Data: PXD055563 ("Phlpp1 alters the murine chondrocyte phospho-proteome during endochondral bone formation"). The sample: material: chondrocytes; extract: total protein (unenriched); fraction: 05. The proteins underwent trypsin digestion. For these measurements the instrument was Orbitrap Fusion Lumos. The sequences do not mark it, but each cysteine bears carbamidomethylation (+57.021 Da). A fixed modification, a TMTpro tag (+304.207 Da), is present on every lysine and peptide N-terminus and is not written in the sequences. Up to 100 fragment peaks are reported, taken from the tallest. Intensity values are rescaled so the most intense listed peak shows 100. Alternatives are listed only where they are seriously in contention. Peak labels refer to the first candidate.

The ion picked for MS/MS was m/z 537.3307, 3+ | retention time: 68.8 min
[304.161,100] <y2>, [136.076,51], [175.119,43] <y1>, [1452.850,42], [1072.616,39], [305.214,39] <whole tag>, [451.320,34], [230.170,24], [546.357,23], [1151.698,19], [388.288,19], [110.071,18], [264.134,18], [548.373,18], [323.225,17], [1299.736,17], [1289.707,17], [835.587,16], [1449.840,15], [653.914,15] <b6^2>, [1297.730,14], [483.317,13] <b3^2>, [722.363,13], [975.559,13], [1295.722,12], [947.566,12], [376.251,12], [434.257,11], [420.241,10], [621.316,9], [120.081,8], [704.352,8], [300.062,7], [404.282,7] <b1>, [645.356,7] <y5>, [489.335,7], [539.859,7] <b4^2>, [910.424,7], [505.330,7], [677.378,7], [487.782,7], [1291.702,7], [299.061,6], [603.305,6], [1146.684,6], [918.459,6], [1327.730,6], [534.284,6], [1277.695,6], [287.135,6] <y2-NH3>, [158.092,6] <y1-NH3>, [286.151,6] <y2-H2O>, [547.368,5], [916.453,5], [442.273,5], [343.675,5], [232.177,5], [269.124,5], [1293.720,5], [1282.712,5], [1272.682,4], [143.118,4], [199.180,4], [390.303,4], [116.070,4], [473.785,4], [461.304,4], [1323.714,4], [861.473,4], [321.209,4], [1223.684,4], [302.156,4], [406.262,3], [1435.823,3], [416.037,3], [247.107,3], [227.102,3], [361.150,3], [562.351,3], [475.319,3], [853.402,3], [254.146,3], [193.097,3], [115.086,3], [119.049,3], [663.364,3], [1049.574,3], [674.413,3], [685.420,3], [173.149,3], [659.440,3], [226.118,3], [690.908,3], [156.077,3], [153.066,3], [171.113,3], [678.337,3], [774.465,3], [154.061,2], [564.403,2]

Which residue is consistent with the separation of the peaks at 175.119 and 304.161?
The gap equals 129.042 and corresponds to glutamate (E), which has a residue mass of 129.043.

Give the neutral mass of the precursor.
1608.970 Da. Working: subtract the proton mass 1.00728 from the m/z, then multiply by 3.

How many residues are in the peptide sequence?
The peptide is 8 residues long.

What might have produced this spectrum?
VKEIIDER (95%)

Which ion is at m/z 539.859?
m/z: 539.859 | Ion: b4^2 | Description: the first 4 residues (VKEI), charge 2+

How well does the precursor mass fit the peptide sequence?
Theory gives m/z 537.3305; the error is then +0.4 ppm.

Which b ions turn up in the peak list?
b1, b3, b4 and b6.

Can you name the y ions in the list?
y1, y2 and y5.